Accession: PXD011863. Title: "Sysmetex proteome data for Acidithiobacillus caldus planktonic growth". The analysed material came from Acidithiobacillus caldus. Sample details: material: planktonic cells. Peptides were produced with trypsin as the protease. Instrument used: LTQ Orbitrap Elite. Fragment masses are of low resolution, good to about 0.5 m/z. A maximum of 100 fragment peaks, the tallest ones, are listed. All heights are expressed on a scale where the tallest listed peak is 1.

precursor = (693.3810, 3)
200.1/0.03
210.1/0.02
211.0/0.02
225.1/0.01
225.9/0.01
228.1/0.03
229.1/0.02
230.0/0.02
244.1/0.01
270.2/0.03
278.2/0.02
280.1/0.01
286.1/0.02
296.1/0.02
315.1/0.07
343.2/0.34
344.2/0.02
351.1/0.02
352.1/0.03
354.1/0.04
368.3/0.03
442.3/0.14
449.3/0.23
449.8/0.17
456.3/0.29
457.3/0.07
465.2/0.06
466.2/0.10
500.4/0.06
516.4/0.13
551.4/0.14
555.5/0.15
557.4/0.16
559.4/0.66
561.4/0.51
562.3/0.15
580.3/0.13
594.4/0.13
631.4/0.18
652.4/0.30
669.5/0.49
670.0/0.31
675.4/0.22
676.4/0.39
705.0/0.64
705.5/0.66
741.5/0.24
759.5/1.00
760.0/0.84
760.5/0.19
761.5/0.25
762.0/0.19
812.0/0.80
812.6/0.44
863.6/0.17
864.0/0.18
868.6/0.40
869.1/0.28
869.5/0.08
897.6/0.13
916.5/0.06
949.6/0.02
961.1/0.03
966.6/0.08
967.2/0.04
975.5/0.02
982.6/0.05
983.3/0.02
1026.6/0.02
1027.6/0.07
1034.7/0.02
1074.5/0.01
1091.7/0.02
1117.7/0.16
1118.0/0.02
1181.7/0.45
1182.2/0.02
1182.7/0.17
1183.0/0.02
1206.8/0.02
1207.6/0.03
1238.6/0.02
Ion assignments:
551.4: y5
368.3: y7^2
1181.7: y11
669.5: y12^2
705.0: y13^2
761.5: y14^2
812.0: y15^2
868.6: y16^2
982.6: y18^2
230.0: b2
343.2: b3
456.3: b4
557.4: b5
741.5: b7
897.6: b8
449.3: b8^2
966.6: b18^2
200.1: y2-18
652.4: b6-18
315.1: a3
457.3: b4 M+1
Best hit: [+43.0058]-ADLITIARPYADAIFSVAK (strong, 90%)
Modified residues: carbamylation on the N-terminus | Chemical formula: C95H152N24O28 | Monoisotopic mass: 2077.1208 Da | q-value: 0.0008 | Protein match: ATP synthase subunit delta (atpH, A0A1E7YIW6) | Residues: 2-20 | Precursor neutral mass: 2077.121 Da | Order not fixed by the main ion series: P9-D12, A13-I14, F15-A18